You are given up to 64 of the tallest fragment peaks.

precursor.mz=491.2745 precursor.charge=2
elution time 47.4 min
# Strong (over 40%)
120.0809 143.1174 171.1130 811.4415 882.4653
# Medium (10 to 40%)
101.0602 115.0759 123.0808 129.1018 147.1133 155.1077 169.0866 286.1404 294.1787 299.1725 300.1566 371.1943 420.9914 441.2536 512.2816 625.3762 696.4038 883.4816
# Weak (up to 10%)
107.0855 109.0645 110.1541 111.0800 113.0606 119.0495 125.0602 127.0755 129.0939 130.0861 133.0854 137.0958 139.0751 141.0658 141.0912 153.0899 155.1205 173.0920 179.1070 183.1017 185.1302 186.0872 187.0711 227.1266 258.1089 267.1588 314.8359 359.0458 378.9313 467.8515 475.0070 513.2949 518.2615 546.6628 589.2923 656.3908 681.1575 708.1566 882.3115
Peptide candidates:
1) VADALAFFK - secure
Modifications: none
Calculated monoisotopic mass: 980.5331 Da
Intensity explained: 66%
Backbone bonds with an ion: 8 of 8
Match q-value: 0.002
Protein: UvrABC system protein A (uvrA, O34863)
Taxon: Bacillus subtilis
Observed mass: 980.534 Da
Order not fixed by the main ion series: none
Peak assignments:
120.0809  Imm-F
129.1018  y1-H2O
130.0861  y1-NH3
143.1174  a2
147.1133  y1
171.1130  b2
185.1302  internal AL
187.0711  internal AD
258.1089  internal ADA
286.1404  b3
294.1787  y2
300.1566  internal DAL
371.1943  internal ADAL
441.2536  y3
512.2816  y4
625.3762  y5
696.4038  y6
811.4415  y7
882.4653  y8

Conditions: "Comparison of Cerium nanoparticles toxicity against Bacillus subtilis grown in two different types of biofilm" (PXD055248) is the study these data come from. The specimen is from Bacillus subtilis. Cell pellets lysed in urea/CTAB buffer, proteins embedded in photopolymerised polyacrylamide plugs, reduced, alkylated, in-gel trypsin digestion; nanoLC C18 (nanoACQUITY) coupled to Q Exactive Plus, positive mode, top-10 data-dependent HCD. Sample conditions: strain: NCIB3610. Enzyme: trypsin.